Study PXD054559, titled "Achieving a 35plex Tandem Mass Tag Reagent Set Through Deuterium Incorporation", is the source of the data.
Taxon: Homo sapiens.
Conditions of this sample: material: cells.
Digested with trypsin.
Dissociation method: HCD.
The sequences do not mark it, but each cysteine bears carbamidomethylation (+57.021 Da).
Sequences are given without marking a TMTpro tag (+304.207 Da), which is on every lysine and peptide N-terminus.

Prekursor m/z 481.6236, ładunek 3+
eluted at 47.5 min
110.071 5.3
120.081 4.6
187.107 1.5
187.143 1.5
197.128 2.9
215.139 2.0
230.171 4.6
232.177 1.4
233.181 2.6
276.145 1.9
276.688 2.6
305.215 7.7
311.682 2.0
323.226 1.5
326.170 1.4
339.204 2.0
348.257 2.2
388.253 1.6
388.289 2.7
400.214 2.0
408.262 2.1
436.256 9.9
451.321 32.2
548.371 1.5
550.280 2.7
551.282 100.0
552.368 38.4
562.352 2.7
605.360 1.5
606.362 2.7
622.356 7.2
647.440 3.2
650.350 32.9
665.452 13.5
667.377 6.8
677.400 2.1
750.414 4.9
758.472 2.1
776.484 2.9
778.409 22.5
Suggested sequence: MDVQLTK
Probability: 0.99
Modified residues: only the fixed ones
Calculated monoisotopic mass: 1441.8460 Da
Precursor mass error: +2.1 ppm
Bond coverage: 6 of 6
Ion assignments:
- 451.321: y1
- 552.368: y2
- 276.688: y2²⁺
- 665.452: y3
- 436.256: b1
- 551.282: b2
- 650.350: b3
- 778.409: b4
- 647.440: y3-H2O
- 776.484: y4-NH3
- 388.253: y4-H2O²⁺
- 408.262: a1
- 622.356: a3
- 750.414: a4
- 187.143: LT-CO internal
- 197.128: LT-H2O internal
- 215.139: LT internal
- 305.215: whole tag